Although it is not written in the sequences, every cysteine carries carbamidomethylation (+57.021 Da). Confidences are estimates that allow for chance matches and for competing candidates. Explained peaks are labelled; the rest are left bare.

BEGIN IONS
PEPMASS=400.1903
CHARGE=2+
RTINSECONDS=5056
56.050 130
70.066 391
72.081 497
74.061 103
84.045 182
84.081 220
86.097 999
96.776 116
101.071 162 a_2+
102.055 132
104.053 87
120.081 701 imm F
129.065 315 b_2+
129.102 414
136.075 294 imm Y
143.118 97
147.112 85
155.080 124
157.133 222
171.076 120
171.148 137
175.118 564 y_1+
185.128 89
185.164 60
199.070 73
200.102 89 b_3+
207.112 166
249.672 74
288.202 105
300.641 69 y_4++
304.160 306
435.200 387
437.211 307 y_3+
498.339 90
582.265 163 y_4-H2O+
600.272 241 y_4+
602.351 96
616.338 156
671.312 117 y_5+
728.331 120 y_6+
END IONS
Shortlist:
* AGAYFDR (almost certain)
Calculated monoisotopic mass: 798.3661 Da
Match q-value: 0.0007
Cleavage: one end was not made by the enzyme

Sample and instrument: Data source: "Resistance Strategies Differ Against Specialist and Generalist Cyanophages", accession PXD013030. Conditions of this sample: organism: Synechococcus; treatment: cyanophage infection. The sample was digested using trypsin. The measurements used Q Exactive as the mass spectrometer and HCD for fragmentation.